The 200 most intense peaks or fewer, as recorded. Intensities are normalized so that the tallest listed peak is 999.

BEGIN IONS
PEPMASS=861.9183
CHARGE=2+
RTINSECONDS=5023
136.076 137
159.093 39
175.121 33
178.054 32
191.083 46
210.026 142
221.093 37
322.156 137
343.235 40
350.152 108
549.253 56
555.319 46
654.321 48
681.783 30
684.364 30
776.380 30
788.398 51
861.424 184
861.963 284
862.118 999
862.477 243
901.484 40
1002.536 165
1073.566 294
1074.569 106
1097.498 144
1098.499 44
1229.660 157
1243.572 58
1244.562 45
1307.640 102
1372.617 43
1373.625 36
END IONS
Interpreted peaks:
1073.57 y10
1002.54 y9
1229.66 y12
136.08 immonium Y
1074.57 y10 M+1
788.40 y7
901.48 y8
221.09 b2
175.12 y1
Best match: GYDSAGVATIENGELAR - highly likely, 90%
Elemental formula: C72H115N21O28 | Monoisotopic mass: 1721.8220 Da | Intensity explained: 26% | Bonds covered: 7 of 16 | Neutral mass: 1721.822 Da

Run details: Digestion of the proteins employed trypsin. What were the spectra measured on? Q Exactive.